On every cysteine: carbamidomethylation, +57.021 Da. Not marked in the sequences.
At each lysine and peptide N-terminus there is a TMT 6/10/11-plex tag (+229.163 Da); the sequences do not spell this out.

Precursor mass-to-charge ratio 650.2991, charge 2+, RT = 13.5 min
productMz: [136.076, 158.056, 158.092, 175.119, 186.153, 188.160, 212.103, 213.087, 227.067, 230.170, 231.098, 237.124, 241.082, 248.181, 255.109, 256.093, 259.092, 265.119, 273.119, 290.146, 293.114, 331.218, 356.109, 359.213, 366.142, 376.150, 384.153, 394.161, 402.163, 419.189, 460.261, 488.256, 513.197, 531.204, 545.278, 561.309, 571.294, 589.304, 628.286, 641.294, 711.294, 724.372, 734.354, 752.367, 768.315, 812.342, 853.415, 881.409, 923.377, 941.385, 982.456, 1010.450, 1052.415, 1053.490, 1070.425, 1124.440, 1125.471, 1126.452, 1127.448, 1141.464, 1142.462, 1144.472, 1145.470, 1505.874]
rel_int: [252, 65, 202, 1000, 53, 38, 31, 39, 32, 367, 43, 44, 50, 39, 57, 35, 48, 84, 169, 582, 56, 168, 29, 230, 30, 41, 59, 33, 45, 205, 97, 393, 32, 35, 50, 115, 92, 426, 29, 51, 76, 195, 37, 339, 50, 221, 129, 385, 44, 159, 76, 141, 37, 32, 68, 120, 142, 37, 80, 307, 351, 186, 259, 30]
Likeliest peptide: EETYEEDR (99%)
Molecular formula: C51[13C]4H83N12[15N]O23
Theoretical neutral mass: 1298.5829 Da
Mass error: +0.6 ppm
Share of listed intensity explained: 76%
Cleavages seen: 7 of 7
Stretches of unproven order: none
Assigned peaks:
imm Y: 136.076
y1-NH3: 158.092
y1: 175.119
ET-H2O internal: 213.087
cleaved tag: 230.170
ET internal: 231.098
TY-CO internal: 237.124
EE-H2O internal: 241.082
EE internal: 259.092
TY internal: 265.119
y2-NH3: 273.119
y2: 290.146
YE internal: 293.114
a1: 331.218
b1: 359.213
ETY-H2O internal: 376.150
ETY internal: 394.161
y3-NH3: 402.163
y3: 419.189
a2: 460.261
b2: 488.256
y4-NH3: 531.204
a3: 561.309
b3-H2O: 571.294
b3: 589.304
p-H2O 2+: 641.294
y5: 711.294
a4: 724.372
b4-H2O: 734.354
b4: 752.367
y6: 812.342
a5: 853.415
b5: 881.409
y7-H2O: 923.377
y7: 941.385
a6: 982.456
b6: 1010.450
b7: 1125.471

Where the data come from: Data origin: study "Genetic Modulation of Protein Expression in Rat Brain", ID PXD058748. Source species: Rattus norvegicus. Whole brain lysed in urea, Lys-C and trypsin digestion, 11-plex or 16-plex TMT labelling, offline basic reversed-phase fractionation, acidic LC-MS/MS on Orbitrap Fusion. Conditions of this sample: material: whole brain. The digesting enzyme was trypsin. The spectra come from Orbitrap Fusion, and fragmentation was by HCD.